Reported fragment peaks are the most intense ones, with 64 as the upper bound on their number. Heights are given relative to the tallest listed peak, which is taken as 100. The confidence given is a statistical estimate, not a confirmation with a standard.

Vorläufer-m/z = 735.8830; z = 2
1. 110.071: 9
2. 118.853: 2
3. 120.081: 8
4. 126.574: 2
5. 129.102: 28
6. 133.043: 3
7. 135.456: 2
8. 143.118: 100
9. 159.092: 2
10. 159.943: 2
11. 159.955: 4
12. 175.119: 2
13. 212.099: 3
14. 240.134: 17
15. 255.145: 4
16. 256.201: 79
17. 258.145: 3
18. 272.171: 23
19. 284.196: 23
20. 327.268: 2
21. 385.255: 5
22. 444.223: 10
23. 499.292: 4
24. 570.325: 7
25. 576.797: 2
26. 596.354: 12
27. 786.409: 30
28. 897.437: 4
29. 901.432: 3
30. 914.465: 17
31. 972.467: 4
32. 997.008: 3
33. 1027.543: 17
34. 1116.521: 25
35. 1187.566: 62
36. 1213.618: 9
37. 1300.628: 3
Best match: [+57.0215]-ILAGSADSEGVAAPR
How sure: 0.80
Neutral mass: 1469.751 Da
Annotated peaks:
* 143.118 = a_1
* 256.201 = a_2
* 1187.566 = y_13
* 786.409 = y_8
* 1116.521 = y_12
* 284.196 = b_2
* 272.171 = y_2
* 240.134 = internal AAP
* 570.325 = b_6
* 499.292 = b_5
* 972.467 = y_10
* 255.145 = y_2-NH3
* 901.432 = b_9
* 1300.628 = y_14
* 175.119 = y_1

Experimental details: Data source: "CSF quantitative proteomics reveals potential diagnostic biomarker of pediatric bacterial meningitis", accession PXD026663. Taxon: Homo sapiens. Sample details: material: cerebrospinal fluid. The digestion used trypsin. MS/MS acquired on Q Exactive. Multiply charged fragments may be listed at their singly charged m/z, since the data were charge-deconvoluted.